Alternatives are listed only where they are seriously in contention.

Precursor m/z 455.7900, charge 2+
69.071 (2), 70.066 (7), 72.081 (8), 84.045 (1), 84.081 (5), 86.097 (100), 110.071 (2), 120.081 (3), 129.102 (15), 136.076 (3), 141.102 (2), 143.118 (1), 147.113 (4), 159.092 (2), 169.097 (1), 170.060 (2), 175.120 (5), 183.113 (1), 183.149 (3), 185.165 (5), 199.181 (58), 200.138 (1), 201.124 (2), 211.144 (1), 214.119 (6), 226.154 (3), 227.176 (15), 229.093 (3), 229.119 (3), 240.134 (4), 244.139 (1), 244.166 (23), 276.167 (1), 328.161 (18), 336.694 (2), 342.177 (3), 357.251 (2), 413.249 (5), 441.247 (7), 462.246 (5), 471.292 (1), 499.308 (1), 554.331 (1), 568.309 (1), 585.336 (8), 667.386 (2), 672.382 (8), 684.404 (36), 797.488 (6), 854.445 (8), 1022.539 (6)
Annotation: [(147.113, "y1"), (244.166, "y2"), (357.251, "y3"), (471.292, "y4"), (585.336, "y5"), (684.404, "y6"), (797.488, "y7"), (227.176, "b2"), (554.331, "b5"), (129.102, "y1-H2O"), (226.154, "y2-H2O"), (568.309, "y5-NH3"), (199.181, "a2"), (183.149, "int(LP-CO)"), (211.144, "int(LP)"), (214.119, "int(VN)"), (229.093, "int(NN)"), (328.161, "int(VNN)"), (342.177, "int(NNL)"), (441.247, "int(IVNN)"), (70.066, "Imm-P"), (72.081, "Imm-V"), (84.081, "Imm-K-NH3"), (86.097, "Imm-L/I")]
Leading candidate: IIVNNLPK, 0.99
Calculated monoisotopic mass: 909.5648 Da
Mass error: +0.8 ppm
Explained intensity: 80%
Observed mass: 909.565 Da
Order taken from the database: none

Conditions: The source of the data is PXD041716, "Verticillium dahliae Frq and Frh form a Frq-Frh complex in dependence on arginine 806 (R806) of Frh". Source species: Verticillium dahliae JR2. Digestion was done with trypsin. The data come from Q Exactive HF. Where isotope peaks gave a fragment's charge, it was converted to its singly charged m/z.